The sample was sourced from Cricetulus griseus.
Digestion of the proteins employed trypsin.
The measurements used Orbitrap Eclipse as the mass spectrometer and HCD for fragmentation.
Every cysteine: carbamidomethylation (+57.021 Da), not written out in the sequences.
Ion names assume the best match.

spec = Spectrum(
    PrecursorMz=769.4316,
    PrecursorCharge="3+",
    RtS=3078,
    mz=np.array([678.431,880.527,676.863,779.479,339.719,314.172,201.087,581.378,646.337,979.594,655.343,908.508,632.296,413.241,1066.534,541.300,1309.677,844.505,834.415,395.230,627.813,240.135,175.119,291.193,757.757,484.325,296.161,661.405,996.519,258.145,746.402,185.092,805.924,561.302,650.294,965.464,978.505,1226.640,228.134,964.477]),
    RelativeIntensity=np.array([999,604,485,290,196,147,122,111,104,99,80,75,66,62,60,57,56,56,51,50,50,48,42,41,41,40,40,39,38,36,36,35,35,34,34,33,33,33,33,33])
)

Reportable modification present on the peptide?
Modifications to report: none.

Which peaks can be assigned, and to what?
175.119  y_1
201.087  b_2
228.134  internal VQ
240.135  internal PAA
291.193  y_5++
296.161  b_3-H2O
314.172  b_3
339.719  y_6++
395.230  b_4-H2O
413.241  b_4
484.325  y_4
541.300  b_5
561.302  b_12-H2O++
581.378  y_5
655.343  b_14-H2O++
661.405  y_6-NH3
678.431  y_6
779.479  y_7
805.924  b_17-H2O++
880.527  y_8
979.594  y_9
1226.640  b_13
1309.677  b_14-H2O

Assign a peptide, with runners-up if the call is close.
#1 EAIVQKPAASSGSTVTTPPPLVR: secure

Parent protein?
MAU2 chromatid cohesion factor homolog (H671_1g1165, A0A061IQY6), residues 625 to 647; number of other genes with the same peptide: 2.

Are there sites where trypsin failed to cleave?
There are none.

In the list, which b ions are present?
b2, b3, b4, b5 and b13.

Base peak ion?
At m/z 678.431 the ion is y_6, which denotes the last 6 residues (PPPLVR), charge 1+.